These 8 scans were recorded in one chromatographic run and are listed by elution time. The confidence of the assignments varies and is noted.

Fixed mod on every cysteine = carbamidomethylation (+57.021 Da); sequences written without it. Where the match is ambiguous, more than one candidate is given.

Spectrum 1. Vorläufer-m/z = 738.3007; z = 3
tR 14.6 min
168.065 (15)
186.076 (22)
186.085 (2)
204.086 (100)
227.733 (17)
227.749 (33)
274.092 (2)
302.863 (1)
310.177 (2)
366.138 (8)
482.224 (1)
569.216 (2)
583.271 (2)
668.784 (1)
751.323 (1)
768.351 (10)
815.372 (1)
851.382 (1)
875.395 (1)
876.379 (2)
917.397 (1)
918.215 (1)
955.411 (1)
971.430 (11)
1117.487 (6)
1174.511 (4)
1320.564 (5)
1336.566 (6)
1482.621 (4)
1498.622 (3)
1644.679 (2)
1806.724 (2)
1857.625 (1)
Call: N[+1444.5339]ATGDYK (confidence 0.90)
Cleavages seen: 3 of 6
Annotation:
168.065 (15) <ox HexNAc-2H2O>
186.076 (22) <ox HexNAc-H2O>
186.085 (2) <b2>
204.086 (100) <ox HexNAc>
227.733 (17) <unknown>
227.749 (33) <unknown>
274.092 (2) <unknown>
302.863 (1) <unknown>
310.177 (2) <y2>
366.138 (8) <ox HexHexNAc>
482.224 (1) <y4>
569.216 (2) <unknown>
583.271 (2) <y5>
668.784 (1) <Y3++>
751.323 (1) <unknown>
768.351 (10) <Y0>
815.372 (1) <unknown>
851.382 (1) <unknown>
875.395 (1) <unknown>
876.379 (2) <unknown>
917.397 (1) <unknown>
918.215 (1) <unknown>
955.411 (1) <unknown>
971.430 (11) <Y1>
1117.487 (6) <Y1+Fuc>
1174.511 (4) <Y2>
1320.564 (5) <Y2+Fuc>
1336.566 (6) <Y3>
1482.621 (4) <unknown>
1498.622 (3) <Y4>
1644.679 (2) <unknown>
1806.724 (2) <unknown>
1857.625 (1) <unknown>

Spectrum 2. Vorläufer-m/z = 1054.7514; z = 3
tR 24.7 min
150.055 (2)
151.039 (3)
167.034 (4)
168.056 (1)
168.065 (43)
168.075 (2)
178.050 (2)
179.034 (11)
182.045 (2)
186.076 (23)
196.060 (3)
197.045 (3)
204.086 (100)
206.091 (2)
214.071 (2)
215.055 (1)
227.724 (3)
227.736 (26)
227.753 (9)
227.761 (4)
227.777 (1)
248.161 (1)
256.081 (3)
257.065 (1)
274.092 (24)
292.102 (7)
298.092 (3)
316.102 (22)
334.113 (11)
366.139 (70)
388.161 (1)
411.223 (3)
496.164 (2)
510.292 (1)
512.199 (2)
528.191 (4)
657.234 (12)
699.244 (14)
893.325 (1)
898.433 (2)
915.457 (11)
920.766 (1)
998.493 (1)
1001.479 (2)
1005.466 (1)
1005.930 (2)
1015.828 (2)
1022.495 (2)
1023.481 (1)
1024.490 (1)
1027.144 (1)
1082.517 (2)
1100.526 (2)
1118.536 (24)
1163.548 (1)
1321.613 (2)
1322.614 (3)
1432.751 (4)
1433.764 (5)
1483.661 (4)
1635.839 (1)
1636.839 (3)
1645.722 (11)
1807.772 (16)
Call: NGSFVYTK plus an N-glycan near 2246 Da; its composition is open, taking the precursor as the M+1 isotope peak (confidence 0.90)
Annotation:
150.055 (2) <unknown>
151.039 (3) <unknown>
167.034 (4) <unknown>
168.056 (1) <unknown>
168.065 (43) <ox HexNAc-2H2O>
168.075 (2) <unknown>
178.050 (2) <unknown>
179.034 (11) <unknown>
182.045 (2) <unknown>
186.076 (23) <ox HexNAc-H2O>
196.060 (3) <unknown>
197.045 (3) <unknown>
204.086 (100) <ox HexNAc>
206.091 (2) <unknown>
214.071 (2) <unknown>
215.055 (1) <unknown>
227.724 (3) <unknown>
227.736 (26) <unknown>
227.753 (9) <unknown>
227.761 (4) <unknown>
227.777 (1) <unknown>
248.161 (1) <y2>
256.081 (3) <unknown>
257.065 (1) <unknown>
274.092 (24) <ox NeuAc-H2O>
292.102 (7) <ox NeuAc>
298.092 (3) <unknown>
316.102 (22) <unknown>
334.113 (11) <unknown>
366.139 (70) <ox HexHexNAc>
388.161 (1) <b4-H2O>
411.223 (3) <y3>
496.164 (2) <unknown>
510.292 (1) <y4>
512.199 (2) <unknown>
528.191 (4) <ox Hex2HexNAc>
657.234 (12) <ox HexHexNAcNeuAc>
699.244 (14) <unknown>
893.325 (1) <unknown>
898.433 (2) <unknown>
915.457 (11) <Y0>
920.766 (1) <unknown>
998.493 (1) <unknown>
1001.479 (2) <unknown>
1005.466 (1) <unknown>
1005.930 (2) <unknown>
1015.828 (2) <unknown>
1022.495 (2) <unknown>
1023.481 (1) <unknown>
1024.490 (1) <unknown>
1027.144 (1) <unknown>
1082.517 (2) <unknown>
1100.526 (2) <unknown>
1118.536 (24) <Y1>
1163.548 (1) <unknown>
1321.613 (2) <Y2>
1322.614 (3) <unknown>
1432.751 (4) <unknown>
1433.764 (5) <unknown>
1483.661 (4) <Y3>
1635.839 (1) <unknown>
1636.839 (3) <unknown>
1645.722 (11) <Y4>
1807.772 (16) <Y5>

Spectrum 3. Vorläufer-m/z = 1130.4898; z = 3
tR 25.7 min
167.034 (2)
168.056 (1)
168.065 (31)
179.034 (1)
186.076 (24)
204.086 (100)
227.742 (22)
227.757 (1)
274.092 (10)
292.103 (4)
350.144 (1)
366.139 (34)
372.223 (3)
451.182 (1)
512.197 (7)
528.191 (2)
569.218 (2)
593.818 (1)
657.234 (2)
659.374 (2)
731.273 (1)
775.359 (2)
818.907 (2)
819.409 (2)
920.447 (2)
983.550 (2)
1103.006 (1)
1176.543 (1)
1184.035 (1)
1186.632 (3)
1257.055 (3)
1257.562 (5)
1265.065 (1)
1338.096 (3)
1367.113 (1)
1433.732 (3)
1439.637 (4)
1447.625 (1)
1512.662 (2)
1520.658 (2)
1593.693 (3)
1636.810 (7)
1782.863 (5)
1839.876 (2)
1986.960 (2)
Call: YTADPNITSVGPAK carrying about 1956 Da of N-glycan of unsettled composition (confidence 0.90)
Annotation:
167.034 (2) <unknown>
168.056 (1) <unknown>
168.065 (31) <ox HexNAc-2H2O>
179.034 (1) <unknown>
186.076 (24) <ox HexNAc-H2O>
204.086 (100) <ox HexNAc>
227.742 (22) <unknown>
227.757 (1) <unknown>
274.092 (10) <unknown>
292.103 (4) <unknown>
350.144 (1) <unknown>
366.139 (34) <ox HexHexNAc>
372.223 (3) <y4>
451.182 (1) <b4>
512.197 (7) <ox HexHexNAcFuc>
528.191 (2) <ox Hex2HexNAc>
569.218 (2) <unknown>
593.818 (1) <unknown>
657.234 (2) <unknown>
659.374 (2) <y7>
731.273 (1) <unknown>
775.359 (2) <b7>
818.907 (2) <Y1++>
819.409 (2) <Y1++ 13C>
920.447 (2) <Y2++>
983.550 (2) <y10>
1103.006 (1) <unknown>
1176.543 (1) <unknown>
1184.035 (1) <unknown>
1186.632 (3) <unknown>
1257.055 (3) <unknown>
1257.562 (5) <unknown>
1265.065 (1) <unknown>
1338.096 (3) <unknown>
1367.113 (1) <unknown>
1433.732 (3) <Y0>
1439.637 (4) <unknown>
1447.625 (1) <unknown>
1512.662 (2) <unknown>
1520.658 (2) <unknown>
1593.693 (3) <unknown>
1636.810 (7) <Y1>
1782.863 (5) <Y1+Fuc>
1839.876 (2) <Y2>
1986.960 (2) <unknown>

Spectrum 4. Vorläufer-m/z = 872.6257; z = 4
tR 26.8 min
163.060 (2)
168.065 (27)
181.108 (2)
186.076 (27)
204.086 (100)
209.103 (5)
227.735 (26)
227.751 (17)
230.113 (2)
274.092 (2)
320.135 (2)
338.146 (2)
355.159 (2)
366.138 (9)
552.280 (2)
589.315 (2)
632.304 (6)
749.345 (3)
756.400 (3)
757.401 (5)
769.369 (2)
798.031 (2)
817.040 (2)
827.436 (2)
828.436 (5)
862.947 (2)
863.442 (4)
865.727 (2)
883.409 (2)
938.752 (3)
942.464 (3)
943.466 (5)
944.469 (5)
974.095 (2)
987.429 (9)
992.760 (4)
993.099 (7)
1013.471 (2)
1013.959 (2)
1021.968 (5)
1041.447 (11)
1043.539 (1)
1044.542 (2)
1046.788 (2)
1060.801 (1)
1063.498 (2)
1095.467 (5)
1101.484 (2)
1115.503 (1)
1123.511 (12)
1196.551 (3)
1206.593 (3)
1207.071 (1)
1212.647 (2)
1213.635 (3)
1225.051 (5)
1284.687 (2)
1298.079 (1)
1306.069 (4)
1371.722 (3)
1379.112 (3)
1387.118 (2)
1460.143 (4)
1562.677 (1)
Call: HAETIYN[+1444.5339]ISMNHPQEMK (confidence 0.90)
Cleavages seen: 7 of 16
Annotation:
163.060 (2) <unknown>
168.065 (27) <ox HexNAc-2H2O>
181.108 (2) <a2>
186.076 (27) <ox HexNAc-H2O>
204.086 (100) <ox HexNAc>
209.103 (5) <b2>
227.735 (26) <unknown>
227.751 (17) <unknown>
230.113 (2) <unknown>
274.092 (2) <unknown>
320.135 (2) <b3-H2O>
338.146 (2) <b3>
355.159 (2) <int(PQE)>
366.138 (9) <ox HexHexNAc>
552.280 (2) <b5>
589.315 (2) <unknown>
632.304 (6) <y5>
749.345 (3) <Y1+++>
756.400 (3) <unknown>
757.401 (5) <unknown>
769.369 (2) <y6>
798.031 (2) <Y1+Fuc+++>
817.040 (2) <Y2+++>
827.436 (2) <unknown>
828.436 (5) <unknown>
862.947 (2) <unknown>
863.442 (4) <unknown>
865.727 (2) <Y2+Fuc+++>
883.409 (2) <y7>
938.752 (3) <unknown>
942.464 (3) <b8>
943.466 (5) <unknown>
944.469 (5) <unknown>
974.095 (2) <unknown>
987.429 (9) <unknown>
992.760 (4) <unknown>
993.099 (7) <unknown>
1013.471 (2) <unknown>
1013.959 (2) <unknown>
1021.968 (5) <Y0++>
1041.447 (11) <unknown>
1043.539 (1) <unknown>
1044.542 (2) <unknown>
1046.788 (2) <unknown>
1060.801 (1) <unknown>
1063.498 (2) <unknown>
1095.467 (5) <unknown>
1101.484 (2) <y9>
1115.503 (1) <unknown>
1123.511 (12) <Y1++>
1196.551 (3) <y10-H2O>
1206.593 (3) <unknown>
1207.071 (1) <unknown>
1212.647 (2) <unknown>
1213.635 (3) <unknown>
1225.051 (5) <Y2++>
1284.687 (2) <unknown>
1298.079 (1) <Y2+Fuc++>
1306.069 (4) <Y3++>
1371.722 (3) <unknown>
1379.112 (3) <unknown>
1387.118 (2) <Y4++>
1460.143 (4) <unknown>
1562.677 (1) <unknown>

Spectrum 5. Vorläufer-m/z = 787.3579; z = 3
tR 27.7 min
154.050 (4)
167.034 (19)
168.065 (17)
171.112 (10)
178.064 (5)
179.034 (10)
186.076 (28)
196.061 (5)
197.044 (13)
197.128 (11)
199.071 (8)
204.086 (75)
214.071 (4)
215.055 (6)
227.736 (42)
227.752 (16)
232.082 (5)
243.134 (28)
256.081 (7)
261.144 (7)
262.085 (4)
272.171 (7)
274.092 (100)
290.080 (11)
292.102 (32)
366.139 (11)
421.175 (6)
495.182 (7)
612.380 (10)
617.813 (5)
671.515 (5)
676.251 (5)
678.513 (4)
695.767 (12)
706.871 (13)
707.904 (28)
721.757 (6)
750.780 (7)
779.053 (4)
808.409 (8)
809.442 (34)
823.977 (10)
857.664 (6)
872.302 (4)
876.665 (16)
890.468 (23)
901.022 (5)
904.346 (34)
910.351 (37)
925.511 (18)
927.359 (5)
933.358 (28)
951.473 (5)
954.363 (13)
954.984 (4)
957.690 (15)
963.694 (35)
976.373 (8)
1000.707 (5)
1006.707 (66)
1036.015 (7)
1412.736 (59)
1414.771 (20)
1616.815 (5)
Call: no peptide assigned

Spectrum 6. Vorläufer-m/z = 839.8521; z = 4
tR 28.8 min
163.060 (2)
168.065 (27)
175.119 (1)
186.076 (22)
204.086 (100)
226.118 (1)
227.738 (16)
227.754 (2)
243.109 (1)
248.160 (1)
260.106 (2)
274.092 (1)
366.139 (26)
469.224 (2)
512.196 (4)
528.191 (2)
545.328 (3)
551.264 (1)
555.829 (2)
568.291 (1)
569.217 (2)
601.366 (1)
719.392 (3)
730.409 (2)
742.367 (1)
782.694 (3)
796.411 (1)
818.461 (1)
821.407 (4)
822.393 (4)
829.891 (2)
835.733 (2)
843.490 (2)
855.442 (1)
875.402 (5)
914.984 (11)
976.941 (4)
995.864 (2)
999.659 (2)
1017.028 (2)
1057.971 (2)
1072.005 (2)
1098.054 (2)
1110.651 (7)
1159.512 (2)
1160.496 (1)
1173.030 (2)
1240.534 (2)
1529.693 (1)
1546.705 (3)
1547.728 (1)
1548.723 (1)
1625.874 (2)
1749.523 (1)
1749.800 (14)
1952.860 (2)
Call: GN[+1809.6661]YSCFVSSPSITK (confidence 0.90)
Cleavages seen: 4 of 13
Annotation:
163.060 (2) <unknown>
168.065 (27) <ox HexNAc-2H2O>
175.119 (1) <unknown>
186.076 (22) <ox HexNAc-H2O>
204.086 (100) <ox HexNAc>
226.118 (1) <unknown>
227.738 (16) <unknown>
227.754 (2) <unknown>
243.109 (1) <unknown>
248.160 (1) <y2>
260.106 (2) <unknown>
274.092 (1) <unknown>
366.139 (26) <ox HexHexNAc>
469.224 (2) <unknown>
512.196 (4) <ox HexHexNAcFuc>
528.191 (2) <ox Hex2HexNAc>
545.328 (3) <y5>
551.264 (1) <unknown>
555.829 (2) <unknown>
568.291 (1) <unknown>
569.217 (2) <unknown>
601.366 (1) <unknown>
719.392 (3) <y7>
730.409 (2) <unknown>
742.367 (1) <unknown>
782.694 (3) <unknown>
796.411 (1) <unknown>
818.461 (1) <y8>
821.407 (4) <unknown>
822.393 (4) <unknown>
829.891 (2) <unknown>
835.733 (2) <unknown>
843.490 (2) <unknown>
855.442 (1) <unknown>
875.402 (5) <Y1++>
914.984 (11) <unknown>
976.941 (4) <Y2++>
995.864 (2) <unknown>
999.659 (2) <unknown>
1017.028 (2) <unknown>
1057.971 (2) <Y3++>
1072.005 (2) <unknown>
1098.054 (2) <unknown>
1110.651 (7) <unknown>
1159.512 (2) <unknown>
1160.496 (1) <unknown>
1173.030 (2) <unknown>
1240.534 (2) <unknown>
1529.693 (1) <unknown>
1546.705 (3) <Y0>
1547.728 (1) <unknown>
1548.723 (1) <unknown>
1625.874 (2) <unknown>
1749.523 (1) <unknown>
1749.800 (14) <Y1>
1952.860 (2) <Y2>

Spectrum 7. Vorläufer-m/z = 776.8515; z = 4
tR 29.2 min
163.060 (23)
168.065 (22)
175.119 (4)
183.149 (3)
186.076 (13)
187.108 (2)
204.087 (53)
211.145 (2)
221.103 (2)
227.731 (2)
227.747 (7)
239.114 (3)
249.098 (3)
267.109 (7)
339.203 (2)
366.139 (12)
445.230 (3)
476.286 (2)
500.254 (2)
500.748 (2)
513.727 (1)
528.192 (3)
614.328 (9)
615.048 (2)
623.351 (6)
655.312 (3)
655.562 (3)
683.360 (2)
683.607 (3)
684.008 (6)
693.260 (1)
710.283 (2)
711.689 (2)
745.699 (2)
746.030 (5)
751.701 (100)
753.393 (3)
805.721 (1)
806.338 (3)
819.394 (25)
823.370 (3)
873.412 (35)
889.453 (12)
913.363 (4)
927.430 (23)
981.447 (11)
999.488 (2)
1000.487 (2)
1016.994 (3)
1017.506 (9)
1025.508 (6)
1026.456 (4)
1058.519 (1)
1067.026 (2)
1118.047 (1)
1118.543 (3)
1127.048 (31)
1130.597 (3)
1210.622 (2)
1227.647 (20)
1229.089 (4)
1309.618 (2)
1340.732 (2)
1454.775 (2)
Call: HEN[+1054.3700]NTNLPIQHEFSLTR (confidence 0.90)
Cleavages seen: 10 of 16
Annotation:
163.060 (23) <unknown>
168.065 (22) <ox HexNAc-2H2O>
175.119 (4) <y1>
183.149 (3) <int(LP-CO)>
186.076 (13) <ox HexNAc-H2O>
187.108 (2) <unknown>
204.087 (53) <ox HexNAc>
211.145 (2) <int(LP)>
221.103 (2) <unknown>
227.731 (2) <unknown>
227.747 (7) <unknown>
239.114 (3) <a2>
249.098 (3) <b2-H2O>
267.109 (7) <b2>
339.203 (2) <int(PIQ)>
366.139 (12) <ox HexHexNAc>
445.230 (3) <y7++>
476.286 (2) <y4>
500.254 (2) <y8-H2O++>
500.748 (2) <y8-NH3++>
513.727 (1) <unknown>
528.192 (3) <ox Hex2HexNAc>
614.328 (9) <y10++>
615.048 (2) <unknown>
623.351 (6) <y5>
655.312 (3) <Y3++++>
655.562 (3) <Y3++++ 13C>
683.360 (2) <unknown>
683.607 (3) <unknown>
684.008 (6) <Y0+++>
693.260 (1) <b6-NH3>
710.283 (2) <b6>
711.689 (2) <unknown>
745.699 (2) <unknown>
746.030 (5) <unknown>
751.701 (100) <Y1+++>
753.393 (3) <unknown>
805.721 (1) <unknown>
806.338 (3) <b7-NH3>
819.394 (25) <Y2+++>
823.370 (3) <b7>
873.412 (35) <Y3+++>
889.453 (12) <y7>
913.363 (4) <unknown>
927.430 (23) <Y4+++>
981.447 (11) <Y5+++>
999.488 (2) <unknown>
1000.487 (2) <y8-NH3>
1016.994 (3) <unknown>
1017.506 (9) <y8>
1025.508 (6) <Y0++>
1026.456 (4) <unknown>
1058.519 (1) <unknown>
1067.026 (2) <unknown>
1118.047 (1) <unknown>
1118.543 (3) <unknown>
1127.048 (31) <Y1++>
1130.597 (3) <y9>
1210.622 (2) <y10-NH3>
1227.647 (20) <y10>
1229.089 (4) <unknown>
1309.618 (2) <Y3++>
1340.732 (2) <y11>
1454.775 (2) <y12>

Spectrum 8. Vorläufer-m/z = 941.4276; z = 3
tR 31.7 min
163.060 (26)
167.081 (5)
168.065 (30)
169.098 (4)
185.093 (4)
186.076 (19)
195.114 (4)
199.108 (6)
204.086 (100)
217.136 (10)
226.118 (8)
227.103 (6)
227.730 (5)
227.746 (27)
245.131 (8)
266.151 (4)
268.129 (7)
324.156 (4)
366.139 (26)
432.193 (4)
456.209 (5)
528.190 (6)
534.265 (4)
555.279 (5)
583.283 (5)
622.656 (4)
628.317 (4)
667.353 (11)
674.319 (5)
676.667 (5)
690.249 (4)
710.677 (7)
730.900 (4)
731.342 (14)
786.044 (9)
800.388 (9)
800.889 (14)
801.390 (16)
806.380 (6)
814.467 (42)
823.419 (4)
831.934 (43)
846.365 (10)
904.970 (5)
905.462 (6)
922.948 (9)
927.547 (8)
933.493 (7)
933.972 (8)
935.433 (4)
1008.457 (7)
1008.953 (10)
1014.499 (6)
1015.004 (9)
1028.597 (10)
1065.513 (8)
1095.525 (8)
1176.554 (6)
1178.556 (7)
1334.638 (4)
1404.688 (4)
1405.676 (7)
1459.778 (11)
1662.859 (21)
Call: VSN[+1362.4808]MTLPASAEVLK (confidence 0.90)
Cleavages seen: 3 of 13
Annotation:
163.060 (26) <unknown>
167.081 (5) <unknown>
168.065 (30) <ox HexNAc-2H2O>
169.098 (4) <b2-H2O>
185.093 (4) <unknown>
186.076 (19) <ox HexNAc-H2O>
195.114 (4) <unknown>
199.108 (6) <unknown>
204.086 (100) <ox HexNAc>
217.136 (10) <unknown>
226.118 (8) <unknown>
227.103 (6) <unknown>
227.730 (5) <unknown>
227.746 (27) <unknown>
245.131 (8) <unknown>
266.151 (4) <unknown>
268.129 (7) <unknown>
324.156 (4) <unknown>
366.139 (26) <ox HexHexNAc>
432.193 (4) <b4>
456.209 (5) <int(PASAE)>
528.190 (6) <ox Hex2HexNAc>
534.265 (4) <unknown>
555.279 (5) <int(PASAEV)>
583.283 (5) <unknown>
622.656 (4) <Y2+++>
628.317 (4) <b6-H2O>
667.353 (11) <unknown>
674.319 (5) <unknown>
676.667 (5) <Y3+++>
690.249 (4) <unknown>
710.677 (7) <unknown>
730.900 (4) <unknown>
731.342 (14) <unknown>
786.044 (9) <unknown>
800.388 (9) <unknown>
800.889 (14) <unknown>
801.390 (16) <unknown>
806.380 (6) <unknown>
814.467 (42) <y8>
823.419 (4) <unknown>
831.934 (43) <Y1++>
846.365 (10) <unknown>
904.970 (5) <Y1+Fuc++>
905.462 (6) <unknown>
922.948 (9) <unknown>
927.547 (8) <y9>
933.493 (7) <Y2++>
933.972 (8) <unknown>
935.433 (4) <unknown>
1008.457 (7) <unknown>
1008.953 (10) <unknown>
1014.499 (6) <Y3++>
1015.004 (9) <Y3++ 13C>
1028.597 (10) <y10>
1065.513 (8) <unknown>
1095.525 (8) <Y4++>
1176.554 (6) <Y5++>
1178.556 (7) <unknown>
1334.638 (4) <unknown>
1404.688 (4) <unknown>
1405.676 (7) <unknown>
1459.778 (11) <Y0>
1662.859 (21) <Y1>

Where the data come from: Cleaved with trypsin. The data were collected using HCD fragmentation.